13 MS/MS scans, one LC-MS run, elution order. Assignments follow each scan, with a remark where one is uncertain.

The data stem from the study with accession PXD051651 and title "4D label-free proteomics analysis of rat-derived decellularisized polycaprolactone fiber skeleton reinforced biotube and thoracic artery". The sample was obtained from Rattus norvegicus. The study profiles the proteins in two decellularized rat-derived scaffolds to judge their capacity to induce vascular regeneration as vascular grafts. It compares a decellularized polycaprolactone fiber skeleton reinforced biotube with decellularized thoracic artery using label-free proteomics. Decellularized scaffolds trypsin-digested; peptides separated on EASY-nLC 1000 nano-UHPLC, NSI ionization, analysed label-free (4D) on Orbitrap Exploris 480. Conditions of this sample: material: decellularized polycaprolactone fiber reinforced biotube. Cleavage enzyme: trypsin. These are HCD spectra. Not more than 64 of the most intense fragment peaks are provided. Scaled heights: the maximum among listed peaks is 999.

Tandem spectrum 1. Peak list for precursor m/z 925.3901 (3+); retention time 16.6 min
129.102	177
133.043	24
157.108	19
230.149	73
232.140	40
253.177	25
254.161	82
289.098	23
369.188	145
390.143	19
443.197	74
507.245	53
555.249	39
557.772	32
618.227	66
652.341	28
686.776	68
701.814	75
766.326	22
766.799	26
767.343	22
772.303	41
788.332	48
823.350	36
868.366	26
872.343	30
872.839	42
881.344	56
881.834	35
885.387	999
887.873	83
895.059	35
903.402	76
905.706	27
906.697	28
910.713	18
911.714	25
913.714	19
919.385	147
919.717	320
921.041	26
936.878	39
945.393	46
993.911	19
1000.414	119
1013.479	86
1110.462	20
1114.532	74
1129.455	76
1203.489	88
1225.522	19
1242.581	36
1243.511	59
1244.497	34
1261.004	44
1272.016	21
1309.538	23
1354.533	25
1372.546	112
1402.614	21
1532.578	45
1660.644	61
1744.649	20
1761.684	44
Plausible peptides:
#1 RPDGEGC(cam)IDENEC(cam)QTKPGIC(cam)EN(-nh3)GR (prob. 70%)
Observed mass: 2773.148 Da
Identified fragments: 133.04 [imm C(cam)], 157.11 [y1-H2O+], 230.15 [int. TK], 232.14 [y2+], 254.16 [b2+], 289.10 [int. C(cam)Q], 369.19 [b3+], 390.14 [int. C(cam)QT], 443.20 [b8++], 507.25 [y9++], 555.25 [b5+], 557.77 [y10++], 618.23 [y5+], 686.78 [b12++], 701.81 [y12++], 766.33 [y13++], 766.80 [b13++], 772.30 [b7+], 788.33 [y7+], 823.35 [y14++], 868.37 [b8-NH3+], 872.34 [b15-H2O++], 872.84 [b15-NH3++], 881.34 [b15++], 885.39 [b8+], 887.87 [y15++], 919.39 [prec-H2O+++], 919.72 [prec-NH3+++], 936.88 [b16-NH3++], 945.39 [b16++], 993.91 [b17++], 1000.41 [b9+], 1013.48 [y9+], 1110.46 [y19++], 1114.53 [y10+], 1129.46 [b10+], 1203.49 [y21++], 1242.58 [y11+], 1243.51 [b11+], 1261.00 [y22++], 1272.02 [b22++], 1309.54 [y23++], 1354.53 [b12-H2O+], 1372.55 [b12+], 1402.61 [y12+], 1532.58 [b13+], 1660.64 [b14+], 1744.65 [b15-NH3+], 1761.68 [b15+]

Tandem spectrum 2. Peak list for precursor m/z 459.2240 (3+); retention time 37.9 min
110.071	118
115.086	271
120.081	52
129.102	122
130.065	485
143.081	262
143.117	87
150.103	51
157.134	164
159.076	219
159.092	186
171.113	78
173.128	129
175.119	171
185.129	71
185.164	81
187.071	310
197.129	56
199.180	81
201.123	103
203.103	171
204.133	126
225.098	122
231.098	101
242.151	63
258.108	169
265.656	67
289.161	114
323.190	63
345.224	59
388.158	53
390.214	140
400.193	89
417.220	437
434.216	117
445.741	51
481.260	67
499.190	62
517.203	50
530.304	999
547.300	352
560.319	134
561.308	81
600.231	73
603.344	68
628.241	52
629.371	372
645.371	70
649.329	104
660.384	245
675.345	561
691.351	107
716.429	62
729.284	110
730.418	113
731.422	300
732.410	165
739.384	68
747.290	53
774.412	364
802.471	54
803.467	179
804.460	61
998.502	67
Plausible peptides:
#1 TEN(deam)GGWTVIQNR (prob. 95%)
Calculated mass: 1374.6528 Da
From protein: Fibrinogen beta chain (Fgb, P14480)
Protein positions: 262-273
Protein's organism: Rattus norvegicus
Observed mass: 1374.650 Da
Identified fragments: 159.09 [imm W], 175.12 [y1+], 203.10 [a2+], 231.10 [b2+], 265.66 [y4++], 289.16 [y2+], 400.19 [y3-NH3+], 417.22 [y3+], 530.30 [y4+], 629.37 [y5+], 729.28 [b7-H2O+], 730.42 [y6+], 747.29 [b7+]

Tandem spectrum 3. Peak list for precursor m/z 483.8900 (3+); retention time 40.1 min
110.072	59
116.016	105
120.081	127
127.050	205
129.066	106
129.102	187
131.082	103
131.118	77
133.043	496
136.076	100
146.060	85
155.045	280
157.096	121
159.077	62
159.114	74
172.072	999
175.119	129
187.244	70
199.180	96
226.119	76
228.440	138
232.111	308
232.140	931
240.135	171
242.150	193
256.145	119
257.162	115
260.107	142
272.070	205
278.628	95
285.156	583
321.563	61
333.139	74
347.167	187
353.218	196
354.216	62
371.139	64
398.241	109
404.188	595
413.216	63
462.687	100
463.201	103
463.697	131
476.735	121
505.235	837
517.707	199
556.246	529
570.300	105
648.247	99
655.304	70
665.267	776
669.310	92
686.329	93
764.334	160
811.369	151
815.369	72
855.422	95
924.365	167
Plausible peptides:
#1 GNLLQC(cam)VC(cam)TGN(deam)GR (prob. 99%)
Calculated mass: 1448.6500 Da
From protein: Fibronectin (Fn1, P04937)
Protein positions: 254-266
Protein's organism: Rattus norvegicus
Observed mass: 1448.648 Da
Identified fragments: 131.08 [int. TG-CO], 133.04 [imm C(cam)], 155.05 [b2-NH3+], 159.08 [int. TG], 172.07 [b2+], 175.12 [y1+], 232.11 [int. C(cam)V-CO], 232.14 [y2+], 242.15 [int. LQ], 257.16 [a3+], 260.11 [int. C(cam)V], 285.16 [b3+], 333.14 [y6++], 347.17 [y3+], 398.24 [b4+], 404.19 [y4+], 462.69 [y8++], 505.24 [y5+], 517.71 [y9-H2O++], 648.25 [y6-NH3+], 665.27 [y6+], 686.33 [b6+], 764.33 [y7+], 924.37 [y8+]

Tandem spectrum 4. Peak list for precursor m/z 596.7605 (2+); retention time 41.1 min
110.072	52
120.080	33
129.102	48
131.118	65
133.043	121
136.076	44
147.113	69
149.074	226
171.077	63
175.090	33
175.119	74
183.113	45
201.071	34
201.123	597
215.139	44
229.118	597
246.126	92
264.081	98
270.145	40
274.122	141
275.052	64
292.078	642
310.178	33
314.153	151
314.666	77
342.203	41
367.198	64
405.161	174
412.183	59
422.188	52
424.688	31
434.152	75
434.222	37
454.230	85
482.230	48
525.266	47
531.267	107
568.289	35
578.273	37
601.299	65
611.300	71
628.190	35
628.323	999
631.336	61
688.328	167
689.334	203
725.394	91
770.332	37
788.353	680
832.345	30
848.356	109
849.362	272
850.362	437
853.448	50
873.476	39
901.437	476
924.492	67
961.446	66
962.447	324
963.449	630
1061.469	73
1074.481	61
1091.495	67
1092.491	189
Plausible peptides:
#1 MC(cam)IC(cam)PPGMAR (prob. 99%)
Calculated mass: 1191.5021 Da
From protein: Fibrillin-2 (Fbn2, F1M5Q4)
Protein positions: 2313-2322
Protein's organism: Rattus norvegicus
Observed mass: 1191.506 Da
Identified fragments: 133.04 [imm C(cam)], 175.12 [y1+], 264.08 [a2+], 292.08 [b2+], 314.67 [y6++], 405.16 [b3+], 434.15 [int. C(cam)IC(cam)], 434.22 [y4+], 531.27 [y5+], 611.30 [y6-NH3+], 628.32 [y6+], 788.35 [y7+], 901.44 [y8+], 1061.47 [y9+]

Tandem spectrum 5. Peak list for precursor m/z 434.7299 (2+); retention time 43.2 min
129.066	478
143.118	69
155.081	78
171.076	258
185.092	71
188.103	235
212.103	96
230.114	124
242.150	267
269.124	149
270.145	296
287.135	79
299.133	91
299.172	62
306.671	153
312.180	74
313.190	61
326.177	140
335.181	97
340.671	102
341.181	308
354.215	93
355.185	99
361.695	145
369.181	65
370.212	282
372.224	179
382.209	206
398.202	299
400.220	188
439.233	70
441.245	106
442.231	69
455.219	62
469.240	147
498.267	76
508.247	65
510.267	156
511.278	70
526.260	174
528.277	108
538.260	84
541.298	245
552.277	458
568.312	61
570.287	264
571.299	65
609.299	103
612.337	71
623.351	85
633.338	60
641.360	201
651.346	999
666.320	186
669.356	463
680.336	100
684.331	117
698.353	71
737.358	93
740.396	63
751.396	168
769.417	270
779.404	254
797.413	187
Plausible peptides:
#1 QIGQ(deam)FFK (prob. 40%)
Observed mass: 867.445 Da
Identified fragments: 242.15 [b2+], 299.17 [b3+], 441.25 [y3+], 552.28 [y4-H2O+], 570.29 [y4+], 740.40 [y6+]

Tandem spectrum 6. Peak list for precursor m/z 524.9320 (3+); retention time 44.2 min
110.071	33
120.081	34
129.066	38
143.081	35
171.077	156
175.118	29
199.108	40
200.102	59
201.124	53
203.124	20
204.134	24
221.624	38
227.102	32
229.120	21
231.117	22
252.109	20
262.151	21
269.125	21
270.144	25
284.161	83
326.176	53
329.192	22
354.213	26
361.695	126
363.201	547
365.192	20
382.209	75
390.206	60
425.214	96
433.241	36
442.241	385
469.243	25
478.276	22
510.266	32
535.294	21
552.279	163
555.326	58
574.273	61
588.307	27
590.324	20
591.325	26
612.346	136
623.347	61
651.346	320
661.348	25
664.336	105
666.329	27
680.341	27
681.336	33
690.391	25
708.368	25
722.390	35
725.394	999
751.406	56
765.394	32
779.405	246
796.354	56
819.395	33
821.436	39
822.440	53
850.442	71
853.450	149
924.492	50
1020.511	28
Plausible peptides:
#1 HNLLGEIDQQYSR (prob. 90%)
Calculated mass: 1571.7692 Da
From protein: Signal transducer and activator of transcription 3 (Stat3, P52631)
Protein positions: 58-70
Protein's organism: Rattus norvegicus
Observed mass: 1571.774 Da
Identified fragments: 110.07 [imm H], 175.12 [y1+], 252.11 [b2+], 262.15 [y2+], 365.19 [b3+], 425.21 [y3+], 478.28 [b4+], 535.29 [b5+], 664.34 [b6+], 681.34 [y5+], 796.35 [y6+], 1020.51 [b9+]

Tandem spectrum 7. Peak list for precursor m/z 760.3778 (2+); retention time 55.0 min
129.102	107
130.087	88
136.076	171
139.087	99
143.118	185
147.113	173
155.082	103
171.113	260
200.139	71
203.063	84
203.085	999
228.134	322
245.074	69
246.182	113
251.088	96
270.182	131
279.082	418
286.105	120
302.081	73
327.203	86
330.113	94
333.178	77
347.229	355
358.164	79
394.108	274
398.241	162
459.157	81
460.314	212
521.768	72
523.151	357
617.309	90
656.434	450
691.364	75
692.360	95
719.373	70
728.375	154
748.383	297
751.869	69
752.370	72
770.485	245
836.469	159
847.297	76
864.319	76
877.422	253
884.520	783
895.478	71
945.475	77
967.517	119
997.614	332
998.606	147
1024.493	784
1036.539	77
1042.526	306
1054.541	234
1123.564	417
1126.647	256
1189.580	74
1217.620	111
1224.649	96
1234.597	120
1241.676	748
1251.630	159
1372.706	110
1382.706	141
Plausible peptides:
#1 M(ox)MDEINNPVLTVK (prob. 70%)
#2 MM(ox)DEINNPVLTVK (prob. 25%)
The peaks do not settle the modification site.
Observed mass: 1518.741 Da
Identified fragments (top candidate): 129.10 [y1-H2O+], 130.09 [y1-NH3+], 147.11 [y1+], 200.14 [int. IN-CO], 228.13 [int. IN], 246.18 [y2+], 251.09 [a2+], 279.08 [b2+], 330.11 [b3-CH4SO+], 347.23 [y3+], 358.16 [int. DEI], 394.11 [b3+], 459.16 [b4-CH4SO+], 460.31 [y4+], 523.15 [b4+], 656.43 [y6+], 728.38 [prec-CH4SO++], 751.87 [prec-NH3++], 752.37 [prec-NH3++ isotope], 770.49 [y7+], 847.30 [b7-NH3+], 864.32 [b7+], 884.52 [y8+], 997.61 [y9+], 1126.65 [y10+], 1224.65 [y11-NH3+], 1241.68 [y11+], 1372.71 [y12+]

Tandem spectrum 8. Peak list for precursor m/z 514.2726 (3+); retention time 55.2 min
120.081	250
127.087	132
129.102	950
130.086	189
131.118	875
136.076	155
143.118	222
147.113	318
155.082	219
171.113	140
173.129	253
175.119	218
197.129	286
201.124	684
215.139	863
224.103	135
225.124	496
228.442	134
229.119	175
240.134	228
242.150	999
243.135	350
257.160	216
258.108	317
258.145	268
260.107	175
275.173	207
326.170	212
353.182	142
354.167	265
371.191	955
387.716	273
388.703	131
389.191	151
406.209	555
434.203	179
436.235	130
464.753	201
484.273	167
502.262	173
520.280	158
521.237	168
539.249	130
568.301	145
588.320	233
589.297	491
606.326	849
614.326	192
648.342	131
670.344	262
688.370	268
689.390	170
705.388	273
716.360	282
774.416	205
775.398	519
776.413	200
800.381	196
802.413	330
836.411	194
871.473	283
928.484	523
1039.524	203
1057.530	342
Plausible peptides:
#1 LQEIEGPS(-h2o)VSIMQK (prob. 90%)
Calculated mass: 1539.7967 Da
From protein: Collagen alpha-1(XIV) chain (Col14a1, A6HRH1)
Protein positions: 989-1002
Protein's organism: Rattus norvegicus
Observed mass: 1539.796 Da
Identified fragments: 127.09 [int. GP-CO], 129.10 [y1-H2O+], 130.09 [y1-NH3+], 147.11 [y1+], 155.08 [int. GP], 173.13 [int. SI-CO], 201.12 [int. SI], 215.14 [int. EI-CO], 224.10 [int. GPS(-h2o)], 225.12 [b2-NH3+], 242.15 [b2+], 243.14 [int. EI], 257.16 [y2-H2O+], 258.11 [int. QE], 258.15 [y2-NH3+], 260.11 [int. MQ], 275.17 [y2+], 353.18 [b3-H2O+], 354.17 [b3-NH3+], 371.19 [b3+], 387.72 [y7++], 389.19 [y3-NH3+], 406.21 [y3+], 436.24 [y8++], 464.75 [y9++], 484.27 [b4+], 502.26 [y4-NH3+], 588.32 [y5-H2O+], 589.30 [y5-NH3+], 606.33 [y5+], 670.34 [b6+], 688.37 [y6-NH3+], 705.39 [y6+], 774.42 [y7+], 836.41 [b8+], 871.47 [y8+], 928.48 [y9+], 1039.52 [y10-H2O+], 1057.53 [y10+]

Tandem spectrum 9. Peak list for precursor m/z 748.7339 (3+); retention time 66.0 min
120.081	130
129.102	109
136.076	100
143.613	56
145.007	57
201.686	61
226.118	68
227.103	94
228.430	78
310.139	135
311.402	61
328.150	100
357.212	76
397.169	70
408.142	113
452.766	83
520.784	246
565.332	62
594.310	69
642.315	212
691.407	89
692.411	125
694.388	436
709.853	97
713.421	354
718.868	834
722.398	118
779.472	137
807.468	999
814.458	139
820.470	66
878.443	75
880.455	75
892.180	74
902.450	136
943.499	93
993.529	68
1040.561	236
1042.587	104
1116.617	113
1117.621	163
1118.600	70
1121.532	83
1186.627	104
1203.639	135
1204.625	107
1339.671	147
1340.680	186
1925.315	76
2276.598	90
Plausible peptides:
#1 RPPLTELPPDSPETPGLEGLK at M+1 (prob. 90%)
Calculated mass: 2242.1845 Da
From protein: Receptor-interacting serine/threonine-protein kinase 3 (Ripk3, Q9Z2P5)
Protein positions: 241-261
Protein's organism: Rattus norvegicus
Observed mass: 2243.180 Da (M+1 peak)
Identified fragments: 129.10 [y1-H2O+], 227.10 [int. PE], 310.14 [int. PPD], 328.15 [int. PET], 357.21 [y7++], 397.17 [int. PPDS], 452.77 [b8++], 520.78 [y10++], 694.39 [b6+], 709.85 [y14-H2O++], 713.42 [y7+], 718.87 [y14++], 779.47 [a7+], 807.47 [b7+], 814.46 [y8+], 943.50 [y9+], 1040.56 [y10+], 1116.62 [b10+], 1117.62 [b10+ isotope], 1203.64 [b11+], 1339.67 [y13+], 1340.68 [y13+ isotope]

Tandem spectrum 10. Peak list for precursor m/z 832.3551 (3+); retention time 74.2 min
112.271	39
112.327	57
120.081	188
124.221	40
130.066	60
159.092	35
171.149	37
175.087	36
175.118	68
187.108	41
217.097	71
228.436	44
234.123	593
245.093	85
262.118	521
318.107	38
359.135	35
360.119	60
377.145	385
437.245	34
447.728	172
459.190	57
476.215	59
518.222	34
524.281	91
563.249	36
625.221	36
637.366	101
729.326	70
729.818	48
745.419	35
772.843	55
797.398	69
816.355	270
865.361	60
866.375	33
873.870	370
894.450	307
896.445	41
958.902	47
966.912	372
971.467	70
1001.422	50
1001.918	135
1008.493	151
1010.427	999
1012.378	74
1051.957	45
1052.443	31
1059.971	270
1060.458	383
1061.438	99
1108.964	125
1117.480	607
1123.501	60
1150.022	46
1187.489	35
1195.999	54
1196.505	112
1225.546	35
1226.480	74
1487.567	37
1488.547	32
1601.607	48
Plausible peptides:
#1 NFDVSWDSSPNTDNPC(cam)LSVYR with a sodium ion in place of a proton (+21.982 Da) (unlocalised) (prob. 90%)
From protein: Mast cell carboxypeptidase A (Cpa3, P21961)
Protein positions: 248-268
Protein's organism: Rattus norvegicus
Observed mass: 2494.043 Da
Identified fragments: 120.08 [imm F], 159.09 [imm W], 175.12 [y1+], 187.11 [int. VS], 234.12 [a2+], 245.09 [b2-NH3+], 262.12 [b2+], 359.14 [b3-H2O+], 360.12 [b3-NH3+], 377.15 [b3+], 447.73 [y7++], 459.19 [b4-NH3+], 476.22 [b4+], 524.28 [y4+], 563.25 [b5+], 637.37 [y5+], 729.33 [y12++], 772.84 [y13++], 797.40 [y6+], 816.36 [y14++], 865.36 [y15-NH3++], 873.87 [y15++], 894.45 [y7+], 966.91 [y16++], 1001.42 [y17-H2O++], 1001.92 [y17-NH3++], 1008.49 [y8+], 1010.43 [y17++], 1059.97 [y18++], 1108.96 [y19-NH3++], 1117.48 [y19++], 1487.57 [b13+], 1601.61 [b14+]

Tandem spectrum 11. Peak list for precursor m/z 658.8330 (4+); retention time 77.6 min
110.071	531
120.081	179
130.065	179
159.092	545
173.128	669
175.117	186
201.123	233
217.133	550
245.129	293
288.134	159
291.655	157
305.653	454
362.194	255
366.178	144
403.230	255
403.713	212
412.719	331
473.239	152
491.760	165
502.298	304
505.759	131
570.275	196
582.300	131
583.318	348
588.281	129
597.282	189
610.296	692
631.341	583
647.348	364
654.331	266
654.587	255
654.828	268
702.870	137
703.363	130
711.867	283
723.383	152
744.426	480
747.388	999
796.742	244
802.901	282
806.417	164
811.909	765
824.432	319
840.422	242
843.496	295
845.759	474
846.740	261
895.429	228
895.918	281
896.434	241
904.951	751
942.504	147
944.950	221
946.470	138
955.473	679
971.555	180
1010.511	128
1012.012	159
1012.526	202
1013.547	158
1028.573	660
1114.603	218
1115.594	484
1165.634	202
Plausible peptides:
#1 PFLDHLTWEAEGAHGQVLEVVER (prob. 99%)
Calculated mass: 2631.3082 Da
From protein: Laminin subunit beta-2 (Lamb2, P15800)
Protein positions: 565-587
Protein's organism: Rattus norvegicus
Observed mass: 2631.303 Da
Identified fragments: 110.07 [imm H], 120.08 [imm F], 159.09 [imm W], 175.12 [y1+], 217.13 [a2+], 245.13 [b2+], 288.13 [int. TW], 305.65 [b5++], 362.19 [b6++], 366.18 [int. LDH], 403.23 [y3+], 403.71 [b7-H2O++], 412.72 [b7++], 473.24 [b4+], 502.30 [y4+], 505.76 [b8++], 570.28 [b9++], 582.30 [a5+], 583.32 [y10++], 597.28 [b16+++], 610.30 [b5+], 631.34 [y5+], 647.35 [y12++], 654.33 [prec-H2O++++], 654.59 [prec-H2O++++ isotope], 702.87 [y13-H2O++], 703.36 [y13-NH3++], 711.87 [y13++], 723.38 [b6+], 744.43 [y6+], 747.39 [y14++], 796.74 [y21+++], 802.90 [y15-H2O++], 806.42 [b7-H2O+], 811.91 [y15++], 824.43 [b7+], 843.50 [y7+], 845.76 [y22+++], 896.43 [y16-NH3++], 904.95 [y16++], 944.95 [b17++], 946.47 [y17-H2O++], 955.47 [y17++], 971.56 [y8+], 1010.51 [b8+], 1012.01 [y18++], 1028.57 [y9+], 1165.63 [y10+]

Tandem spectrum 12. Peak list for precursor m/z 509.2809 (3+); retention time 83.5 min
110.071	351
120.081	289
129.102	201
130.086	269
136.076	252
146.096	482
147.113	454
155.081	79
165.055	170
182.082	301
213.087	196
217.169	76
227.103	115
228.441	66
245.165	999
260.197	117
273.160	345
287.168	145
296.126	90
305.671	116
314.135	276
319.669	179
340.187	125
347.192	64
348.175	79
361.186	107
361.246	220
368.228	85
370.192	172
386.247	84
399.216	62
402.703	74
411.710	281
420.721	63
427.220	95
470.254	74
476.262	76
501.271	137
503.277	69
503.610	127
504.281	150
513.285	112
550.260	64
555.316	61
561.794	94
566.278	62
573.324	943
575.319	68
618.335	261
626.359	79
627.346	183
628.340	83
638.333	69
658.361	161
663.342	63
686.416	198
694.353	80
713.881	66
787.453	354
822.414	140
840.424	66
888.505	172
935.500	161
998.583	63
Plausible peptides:
#1 (+26)-VFLDHTTIPDTLK (prob. 75%)
Observed mass: 1524.821 Da
Identified fragments: 110.07 [imm H], 120.08 [imm F], 129.10 [y1-H2O+], 130.09 [y1-NH3+], 147.11 [y1+], 213.09 [int. PD], 245.17 [a2+], 260.20 [y2+], 273.16 [b2+], 287.17 [y5++], 296.13 [int. PDT-H2O], 314.14 [int. PDT], 319.67 [b5++], 361.19 [b6-H2O++], 361.25 [y3+], 368.23 [b3-H2O+], 370.19 [b6++], 386.25 [b3+], 411.71 [b7-H2O++], 420.72 [b7++], 427.22 [int. TIPD], 501.27 [b4+], 503.28 [prec-H2O+++], 503.61 [prec-NH3+++], 504.28 [y9-H2O++], 513.29 [y9++], 555.32 [y5-H2O+], 561.79 [y10-H2O++], 573.32 [y5+], 618.34 [y11-H2O++], 627.35 [y11++], 638.33 [b5+], 686.42 [y6+], 787.45 [y7+], 822.41 [b7-H2O+], 840.42 [b7+], 888.51 [y8+], 935.50 [b8-H2O+]

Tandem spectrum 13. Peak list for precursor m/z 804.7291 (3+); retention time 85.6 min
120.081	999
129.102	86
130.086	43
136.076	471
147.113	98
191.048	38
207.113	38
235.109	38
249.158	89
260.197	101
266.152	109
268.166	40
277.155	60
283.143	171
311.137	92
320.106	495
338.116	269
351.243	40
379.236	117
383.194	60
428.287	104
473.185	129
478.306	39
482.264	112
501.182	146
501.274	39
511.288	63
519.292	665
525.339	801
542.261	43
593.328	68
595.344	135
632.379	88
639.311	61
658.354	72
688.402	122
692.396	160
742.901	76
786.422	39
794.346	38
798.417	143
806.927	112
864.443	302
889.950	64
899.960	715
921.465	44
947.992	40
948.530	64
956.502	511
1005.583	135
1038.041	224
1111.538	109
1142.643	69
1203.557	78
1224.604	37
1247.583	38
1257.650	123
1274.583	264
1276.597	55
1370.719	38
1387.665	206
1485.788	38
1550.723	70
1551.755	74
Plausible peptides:
#1 CSFYLADQNIDHGFLYPPAIK (prob. 99%)
Calculated mass: 2411.1620 Da
From protein: Ectonucleotide pyrophosphatase/phosphodiesterase family member 3 (Enpp3, P97675)
Protein positions: 679-699
Protein's organism: Rattus norvegicus
Observed mass: 2411.165 Da
Identified fragments: 120.08 [imm F], 129.10 [y1-H2O+], 130.09 [y1-NH3+], 136.08 [imm Y], 147.11 [y1+], 191.05 [b2+], 207.11 [int. SF-CO], 235.11 [int. SF], 249.16 [int. YL-CO], 260.20 [y2+], 266.15 [int. PPA], 277.16 [int. YL], 283.14 [int. FY-CO], 311.14 [int. FY], 320.11 [b3-H2O+], 338.12 [b3+], 379.24 [int. PPAI], 428.29 [y4+], 473.19 [a4+], 501.18 [b4+], 525.34 [y5+], 688.40 [y6+], 742.90 [y13++], 798.42 [y14-NH3++], 806.93 [y14++], 864.44 [y15++], 899.96 [y16++], 947.99 [y17-NH3++], 956.50 [y17++], 1005.58 [y9+], 1038.04 [y18++], 1142.64 [y10+], 1257.65 [y11+]